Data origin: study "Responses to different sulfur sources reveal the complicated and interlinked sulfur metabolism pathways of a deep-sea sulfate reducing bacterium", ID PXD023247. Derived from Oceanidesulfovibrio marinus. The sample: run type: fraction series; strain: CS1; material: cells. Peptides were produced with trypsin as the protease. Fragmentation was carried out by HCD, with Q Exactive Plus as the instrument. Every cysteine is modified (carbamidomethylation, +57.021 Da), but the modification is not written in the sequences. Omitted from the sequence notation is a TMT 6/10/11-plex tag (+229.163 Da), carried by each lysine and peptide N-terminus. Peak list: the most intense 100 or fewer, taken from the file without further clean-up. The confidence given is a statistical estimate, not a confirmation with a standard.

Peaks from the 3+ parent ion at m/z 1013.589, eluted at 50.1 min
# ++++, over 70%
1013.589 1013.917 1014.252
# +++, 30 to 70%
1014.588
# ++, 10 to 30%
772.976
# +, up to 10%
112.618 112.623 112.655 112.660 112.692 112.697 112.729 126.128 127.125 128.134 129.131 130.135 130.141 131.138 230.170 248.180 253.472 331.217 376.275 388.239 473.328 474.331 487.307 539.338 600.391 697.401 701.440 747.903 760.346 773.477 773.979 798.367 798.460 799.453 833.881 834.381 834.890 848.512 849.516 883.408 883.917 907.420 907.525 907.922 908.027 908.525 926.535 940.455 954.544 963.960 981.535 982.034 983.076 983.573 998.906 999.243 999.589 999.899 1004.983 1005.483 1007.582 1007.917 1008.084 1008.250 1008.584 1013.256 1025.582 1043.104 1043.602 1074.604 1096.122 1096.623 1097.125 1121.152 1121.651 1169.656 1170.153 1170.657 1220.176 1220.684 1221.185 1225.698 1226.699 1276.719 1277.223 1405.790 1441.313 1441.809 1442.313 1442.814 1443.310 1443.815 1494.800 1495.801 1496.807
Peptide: TGVLTFPELKPGDTVAGVTGTYK
ID confidence: 99%
Modifications: only the fixed ones | Monoisotopic mass: 3037.7308 Da | Matched intensity: 85% | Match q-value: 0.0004 | Order not shown by the fragments: P7-E8, P11-D13, T14-V15, G17-V18, G20-T21
Peak annotations: [(126.128, "tag reporter"), (127.125, "tag reporter"), (128.134, "tag reporter"), (129.131, "tag reporter"), (130.135, "tag reporter"), (130.141, "tag reporter"), (131.138, "tag reporter"), (230.170, "cleaved tag"), (331.217, "b1"), (376.275, "y1"), (388.239, "b2"), (487.307, "b3"), (539.338, "y2"), (600.391, "b4"), (697.401, "y4"), (701.440, "b5"), (747.903, "y13++"), (772.976, "b10++"), (773.477, "b10++ isotope"), (773.979, "b10++ 2nd isotope"), (798.460, "y5"), (848.512, "b6"), (849.516, "b6 isotope"), (907.525, "b13++"), (908.027, "b13++ isotope"), (908.525, "b13++ 2nd isotope"), (926.535, "y14++"), (954.544, "y7"), (983.076, "y15++"), (983.573, "y15++ isotope"), (1007.582, "b15++"), (1008.084, "b15++ isotope"), (1008.584, "b15++ 2nd isotope"), (1013.589, "precursor+++"), (1013.917, "precursor+++ isotope"), (1014.252, "precursor+++ 2nd isotope"), (1014.588, "precursor+++ 3rd isotope"), (1025.582, "y8"), (1043.104, "b16++"), (1043.602, "b16++ isotope"), (1074.604, "b8"), (1096.122, "y17++"), (1096.623, "y17++ isotope"), (1097.125, "y17++ 2nd isotope"), (1121.152, "b18++"), (1121.651, "b18++ isotope"), (1169.656, "y18++"), (1170.153, "y18++ isotope"), (1170.657, "y18++ 2nd isotope"), (1220.176, "y19++"), (1220.684, "y19++ isotope"), (1221.185, "y19++ 2nd isotope"), (1225.698, "y10"), (1226.699, "y10 isotope"), (1276.719, "y20++"), (1277.223, "y20++ isotope"), (1494.800, "y13"), (1495.801, "y13 isotope"), (1496.807, "y13 2nd isotope")]